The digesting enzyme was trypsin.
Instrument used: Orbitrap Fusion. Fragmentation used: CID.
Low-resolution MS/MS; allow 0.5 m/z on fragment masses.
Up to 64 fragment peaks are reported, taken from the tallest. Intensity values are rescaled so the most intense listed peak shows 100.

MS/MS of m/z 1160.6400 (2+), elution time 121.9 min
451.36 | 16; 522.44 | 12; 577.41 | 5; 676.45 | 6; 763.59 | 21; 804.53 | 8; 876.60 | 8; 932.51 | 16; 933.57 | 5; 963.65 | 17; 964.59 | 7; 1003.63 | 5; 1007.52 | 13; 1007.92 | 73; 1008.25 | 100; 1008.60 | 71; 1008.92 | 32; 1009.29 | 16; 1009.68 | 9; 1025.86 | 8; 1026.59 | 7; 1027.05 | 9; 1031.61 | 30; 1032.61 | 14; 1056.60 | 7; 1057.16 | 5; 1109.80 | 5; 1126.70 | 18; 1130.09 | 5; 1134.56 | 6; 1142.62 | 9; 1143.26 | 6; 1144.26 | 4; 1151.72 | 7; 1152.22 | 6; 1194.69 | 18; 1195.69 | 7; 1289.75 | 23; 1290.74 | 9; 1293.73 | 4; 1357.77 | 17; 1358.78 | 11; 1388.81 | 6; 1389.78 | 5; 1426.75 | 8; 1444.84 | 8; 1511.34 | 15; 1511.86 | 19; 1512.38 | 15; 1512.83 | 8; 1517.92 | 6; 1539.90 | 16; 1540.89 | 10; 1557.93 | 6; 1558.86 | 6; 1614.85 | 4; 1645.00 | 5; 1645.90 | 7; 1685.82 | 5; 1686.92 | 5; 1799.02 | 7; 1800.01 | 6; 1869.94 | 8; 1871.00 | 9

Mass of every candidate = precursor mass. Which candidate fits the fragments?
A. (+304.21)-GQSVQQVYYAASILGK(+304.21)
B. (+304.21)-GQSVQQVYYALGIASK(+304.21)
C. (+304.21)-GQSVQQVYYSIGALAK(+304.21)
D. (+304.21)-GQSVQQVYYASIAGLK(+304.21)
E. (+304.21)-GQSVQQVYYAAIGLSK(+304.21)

C, that is, (+304.21)-GQSVQQVYYSIGALAK(+304.21). Matched ions (b and y): 14 for A, 14 for B, 22 for C, 14 for D and 14 for E.

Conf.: 0.99
What each peak is: {"y1 +K(+304.21)": 451.36, "y2 +A": 522.44, "y5 +GAL": 763.59, "y6 +I": 876.60, "y7 +S": 963.65, "y8 +Y": 1126.70, "y9 +Y": 1289.75, "y10 +V": 1388.81, "y12 +QQ": 1645.00, "b3 +(+304.21)-GQS": 577.41, "b4 +V": 676.45, "b5 +Q": 804.53, "b6 +Q": 932.51, "b7 +V": 1031.61, "b8 +Y": 1194.69, "b9 +Y": 1357.77, "b10 +S": 1444.84, "b11 +I": 1557.93, "b12 +G": 1614.85, "b13 +A": 1685.82, "b14 +L": 1799.02, "b15 +A": 1869.94, "y8-NH3": 1109.80, "b10-H2O": 1426.75, "b11-H2O": 1539.90, "a7": 1003.63, "p-H2O^2": 1151.72, "b6+i": 933.57, "y7+i": 964.59, "b7+i": 1032.61, "b8+i": 1195.69, "y9+i": 1290.74, "b9+i": 1358.78, "y10+i": 1389.78, "b11-H2O+i": 1540.89, "b11+i": 1558.86, "b13+i": 1686.92, "b14+i": 1800.01, "b15+i": 1871.00}